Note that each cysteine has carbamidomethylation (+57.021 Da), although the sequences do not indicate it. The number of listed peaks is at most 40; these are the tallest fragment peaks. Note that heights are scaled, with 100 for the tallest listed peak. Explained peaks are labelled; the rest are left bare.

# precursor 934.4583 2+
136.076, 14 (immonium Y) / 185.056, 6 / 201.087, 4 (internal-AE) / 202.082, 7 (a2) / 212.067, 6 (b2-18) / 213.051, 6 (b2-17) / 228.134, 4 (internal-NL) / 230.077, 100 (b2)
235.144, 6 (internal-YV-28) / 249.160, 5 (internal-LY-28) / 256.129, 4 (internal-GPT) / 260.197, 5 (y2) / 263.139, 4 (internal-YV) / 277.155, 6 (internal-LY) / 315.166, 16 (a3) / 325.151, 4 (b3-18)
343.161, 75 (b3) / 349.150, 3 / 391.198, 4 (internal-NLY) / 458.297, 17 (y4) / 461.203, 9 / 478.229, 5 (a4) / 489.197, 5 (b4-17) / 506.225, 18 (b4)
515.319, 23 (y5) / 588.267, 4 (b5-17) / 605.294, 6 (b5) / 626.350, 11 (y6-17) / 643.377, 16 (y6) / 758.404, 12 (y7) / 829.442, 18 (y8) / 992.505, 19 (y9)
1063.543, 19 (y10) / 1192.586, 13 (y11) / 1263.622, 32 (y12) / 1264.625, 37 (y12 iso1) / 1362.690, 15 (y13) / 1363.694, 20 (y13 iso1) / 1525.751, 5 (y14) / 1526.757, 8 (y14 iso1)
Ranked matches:
1. DNLYVAEAYADQGPTLK [99%]
Modifications: none
Formula: C83H126N20O29
Calculated monoisotopic mass: 1866.9000 Da
Mass error: +1.1 ppm
Backbone bonds with an ion: 13 of 16
Source protein: Large ribosomal subunit protein uL22 (rplV, A3DJH7)
Position in protein: 81-97
Species: Acetivibrio thermocellus
Observed mass: 1866.902 Da

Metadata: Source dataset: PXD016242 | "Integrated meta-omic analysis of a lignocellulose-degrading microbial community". Conditions of this sample: organism: SEM1b microbial consortium (Ruminiclostridium thermocellum, Coprothermobacter proteolyticus, Methanothermobacter thermautotrophicus and others); material: cells from culture; medium: spruce cellulose medium; time: 13 h. The digest was prepared with trypsin. Tandem mass spectra were obtained on Q Exactive by means of HCD fragmentation.